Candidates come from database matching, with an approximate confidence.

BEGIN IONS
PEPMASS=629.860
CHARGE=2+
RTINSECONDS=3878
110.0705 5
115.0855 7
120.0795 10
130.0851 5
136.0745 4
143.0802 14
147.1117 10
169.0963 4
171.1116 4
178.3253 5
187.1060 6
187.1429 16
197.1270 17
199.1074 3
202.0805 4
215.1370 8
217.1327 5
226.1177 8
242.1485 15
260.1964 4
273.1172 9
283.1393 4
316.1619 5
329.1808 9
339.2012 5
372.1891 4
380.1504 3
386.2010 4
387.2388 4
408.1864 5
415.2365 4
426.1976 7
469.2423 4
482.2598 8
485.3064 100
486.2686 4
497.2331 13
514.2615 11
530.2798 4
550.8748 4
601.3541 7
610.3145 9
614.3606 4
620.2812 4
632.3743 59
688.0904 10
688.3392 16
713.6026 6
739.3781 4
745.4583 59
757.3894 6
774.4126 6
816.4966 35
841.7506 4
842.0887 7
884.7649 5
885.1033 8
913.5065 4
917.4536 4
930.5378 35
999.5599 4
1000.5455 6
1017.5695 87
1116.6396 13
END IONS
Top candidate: AAVSNALFPQIK - confident, 99%
Modifications: none | Molecular formula: C58H95N15O16 | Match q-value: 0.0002
Peaks accounted for: 115.0855 a2, 120.0795 imm. F, 130.0851 y1-NH3, 143.0802 b2, 147.1117 y1, 169.0963 internal VS-H2O, 171.1116 internal AV, 187.1060 internal VS, 202.0805 internal SN, 226.1177 internal PQ, 242.1485 b3, 260.1964 y2, 273.1172 internal SNA, 329.1808 b4, 339.2012 internal PQI, 372.1891 internal AVSN, 386.2010 internal SNAL, 426.1976 b5-NH3, 485.3064 y4, 486.2686 a6, 497.2331 b6-NH3, 514.2615 b6, 610.3145 b7-NH3, 632.3743 y5, 745.4583 y6, 757.3894 b8-NH3, 774.4126 b8, 816.4966 y7, 913.5065 y8-NH3, 930.5378 y8, 999.5599 y9-H2O, 1000.5455 y9-NH3, 1017.5695 y9, 1116.6396 y10

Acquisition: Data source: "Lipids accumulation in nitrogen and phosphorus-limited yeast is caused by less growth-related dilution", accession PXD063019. The study's record names Yarrowia lipolytica and Rhodotorula toruloides. Conditions of this sample: strain: IFO0880; material: cells; method: label-free data-dependent acquisition, Orbitrap Fusion Lumos. Enzyme: trypsin. Fragmentation technique: HCD.